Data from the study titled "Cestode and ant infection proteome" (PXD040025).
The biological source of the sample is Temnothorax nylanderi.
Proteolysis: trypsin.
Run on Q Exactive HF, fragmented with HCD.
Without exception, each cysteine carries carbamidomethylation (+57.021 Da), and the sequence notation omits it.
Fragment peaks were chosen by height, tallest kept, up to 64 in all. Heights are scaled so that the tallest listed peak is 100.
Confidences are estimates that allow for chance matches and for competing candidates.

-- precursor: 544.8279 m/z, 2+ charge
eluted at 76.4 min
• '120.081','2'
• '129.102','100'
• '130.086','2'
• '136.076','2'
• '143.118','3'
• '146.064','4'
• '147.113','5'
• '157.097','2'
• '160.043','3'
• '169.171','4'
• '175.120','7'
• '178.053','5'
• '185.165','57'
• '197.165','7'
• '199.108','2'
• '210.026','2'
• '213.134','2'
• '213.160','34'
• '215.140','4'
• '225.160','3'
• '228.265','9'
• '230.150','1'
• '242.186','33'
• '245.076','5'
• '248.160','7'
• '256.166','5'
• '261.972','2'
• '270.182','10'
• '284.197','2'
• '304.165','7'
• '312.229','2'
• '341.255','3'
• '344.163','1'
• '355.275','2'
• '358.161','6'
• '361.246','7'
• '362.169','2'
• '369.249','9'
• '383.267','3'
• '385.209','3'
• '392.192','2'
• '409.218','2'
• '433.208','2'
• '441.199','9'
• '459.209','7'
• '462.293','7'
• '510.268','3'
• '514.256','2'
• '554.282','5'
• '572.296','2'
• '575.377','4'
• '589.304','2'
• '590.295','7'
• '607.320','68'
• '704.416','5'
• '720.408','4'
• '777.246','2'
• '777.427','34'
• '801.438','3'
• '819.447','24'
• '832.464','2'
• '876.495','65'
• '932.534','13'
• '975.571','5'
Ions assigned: {"175.120": "y1", "409.218": "y3", "510.268": "y4", "607.320": "y5", "304.165": "y5++", "720.408": "y6", "777.427": "y7", "876.495": "y8", "975.571": "y9", "213.160": "b2", "312.229": "b3", "369.249": "b4", "392.192": "y3-NH3", "589.304": "y5-H2O", "590.295": "y5-NH3", "185.165": "a2", "341.255": "a4", "129.102": "internal-VG-CO", "157.097": "internal-VG", "199.108": "internal-PT", "256.166": "internal-VVG", "270.182": "internal-VGI", "344.163": "internal-PTY-H2O", "362.169": "internal-PTY", "433.208": "internal-PTYA", "136.076": "imm Y"}
ID: IVVGIPTYAR
Confidence: 0.99
Competing matches: none close
PTMs: none
Formula: C51H85N13O13
Precursor error: +2.1 ppm
Bond coverage: 8 of 9
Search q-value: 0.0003
Order taken from the database: Y8-A9